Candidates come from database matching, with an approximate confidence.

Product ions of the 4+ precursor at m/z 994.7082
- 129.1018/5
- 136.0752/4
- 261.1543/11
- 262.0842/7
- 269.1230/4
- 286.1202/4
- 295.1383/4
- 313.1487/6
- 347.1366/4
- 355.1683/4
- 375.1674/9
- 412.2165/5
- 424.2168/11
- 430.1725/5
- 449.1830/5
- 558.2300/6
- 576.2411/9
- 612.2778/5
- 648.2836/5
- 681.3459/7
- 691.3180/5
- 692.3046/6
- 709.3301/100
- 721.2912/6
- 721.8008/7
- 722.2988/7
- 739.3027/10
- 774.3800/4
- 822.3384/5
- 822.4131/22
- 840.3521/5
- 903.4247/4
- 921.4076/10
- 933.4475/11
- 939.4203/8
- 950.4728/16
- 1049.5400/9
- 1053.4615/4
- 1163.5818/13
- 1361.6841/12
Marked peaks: 261.1543 y2 +NK, 424.2168 y3 +Y, 612.2778 y5 +GM, 709.3301 y6 +P, 355.1683 y6^2+, 822.4131 y7 +L, 950.4728 y8 +Q, 1049.5400 y9 +V, 1163.5818 y10 +N, 1361.6841 y12 +PT, 681.3459 y12^2+, 347.1366 b4, 576.2411 b6 +TQ, 739.3027 b7 +Y, 840.3521 b8 +T, 939.4203 b9 +V, 1053.4615 b10 +N, 129.1018 y1-H2O, 692.3046 y6-NH3, 933.4475 y8-NH3, 430.1725 b5-H2O, 558.2300 b6-H2O, 721.2912 b7-H2O, 822.3384 b8-H2O, 921.4076 b9-H2O, 262.0842 internal M[+15.9949]N, 286.1202 internal PGM, 295.1383 internal NPT-H2O, 313.1487 internal NPT, 375.1674 internal QM[+15.9949]V, 412.2165 internal PTNV, 449.1830 internal PGMY, 136.0752 immonium Y
ID: MGGTTQYTVNNQM[+15.9949]VNATLM[+15.9949]NIADNPTNVQLPGMYNK
Chance of being right: 90%
Mods: oxidation on M13 and oxidation on M19 | Precursor mass error: -5.9 ppm | Order not shown by the fragments: M1-T4, T5-Q6, N11-N24, P25-T26, G32-M33, N35-K36

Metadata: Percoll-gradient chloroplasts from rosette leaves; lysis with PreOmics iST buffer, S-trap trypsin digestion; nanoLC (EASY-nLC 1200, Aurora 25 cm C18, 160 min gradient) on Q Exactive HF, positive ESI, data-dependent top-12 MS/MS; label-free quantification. Experimental condition: organism: Arabidopsis thaliana; strain: Col-0; material: purified chloroplasts from rosette leaves; time: about 9 weeks after sowing; medium: potting mix, short day (10 h light); extract: PreOmics iST lysis, S-trap tryptic digest. The digesting enzyme was trypsin. Spectra were acquired by HCD fragmentation; the instrument was Q Exactive HF.